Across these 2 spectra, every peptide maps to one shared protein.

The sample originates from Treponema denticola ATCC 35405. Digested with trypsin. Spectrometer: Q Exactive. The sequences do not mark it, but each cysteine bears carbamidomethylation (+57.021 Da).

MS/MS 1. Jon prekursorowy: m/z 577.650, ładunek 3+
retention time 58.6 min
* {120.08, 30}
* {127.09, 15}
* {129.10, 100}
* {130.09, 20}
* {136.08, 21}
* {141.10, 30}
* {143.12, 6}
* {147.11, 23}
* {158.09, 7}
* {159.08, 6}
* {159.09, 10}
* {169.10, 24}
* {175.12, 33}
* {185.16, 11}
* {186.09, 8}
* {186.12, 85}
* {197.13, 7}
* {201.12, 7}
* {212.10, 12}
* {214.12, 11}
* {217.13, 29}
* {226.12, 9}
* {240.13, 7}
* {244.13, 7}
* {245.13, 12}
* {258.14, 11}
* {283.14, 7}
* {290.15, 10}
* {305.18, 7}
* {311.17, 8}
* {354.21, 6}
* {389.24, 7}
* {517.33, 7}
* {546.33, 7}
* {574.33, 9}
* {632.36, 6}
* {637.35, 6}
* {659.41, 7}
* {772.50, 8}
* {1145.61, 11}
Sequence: NVPFKGDIDLN(+0.98)KLEK
Estimated probability: 0.98
Explained peaks: imm. F 120.08, y1-H2O 129.10, y1-NH3 130.09, y1 147.11, a2 186.12, b2 214.12, y2-H2O 258.14, b3 311.17, y3 389.24, y4 517.33, y5 632.36, y11++ 637.35, y10 1145.61

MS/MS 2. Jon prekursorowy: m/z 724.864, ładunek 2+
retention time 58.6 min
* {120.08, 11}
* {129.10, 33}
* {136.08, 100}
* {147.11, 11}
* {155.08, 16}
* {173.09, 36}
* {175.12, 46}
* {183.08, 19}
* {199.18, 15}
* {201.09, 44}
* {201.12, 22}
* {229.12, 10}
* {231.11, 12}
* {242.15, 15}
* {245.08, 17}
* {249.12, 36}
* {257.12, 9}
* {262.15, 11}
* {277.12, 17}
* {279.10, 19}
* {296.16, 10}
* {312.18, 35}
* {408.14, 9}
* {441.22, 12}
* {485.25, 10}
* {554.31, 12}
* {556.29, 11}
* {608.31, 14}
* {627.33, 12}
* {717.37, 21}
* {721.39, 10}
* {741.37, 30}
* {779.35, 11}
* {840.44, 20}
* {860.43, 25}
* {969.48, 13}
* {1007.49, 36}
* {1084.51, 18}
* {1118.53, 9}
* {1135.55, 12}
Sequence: EALQFE(+14.02)YIEHR
Estimated probability: 0.90
Explained peaks: imm. F 120.08, imm. Y 136.08, a2 173.09, y1 175.12, b2-H2O 183.08, b2 201.09, int(LQ) 242.15, b3-H2O 296.16, y2 312.18, y3 441.22, y4 554.31, y5 717.37, y6 860.43, y7 1007.49, y8-NH3 1118.53, y8 1135.55

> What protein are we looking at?
Tyrosine phenol-lyase (tpl, Q73NN4).

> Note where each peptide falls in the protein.
NVPFKGDIDLNKLEK (154-168), EALQFEYIEHR (311-321).

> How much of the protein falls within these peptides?
Coverage by residue: 26 of 459 (6%).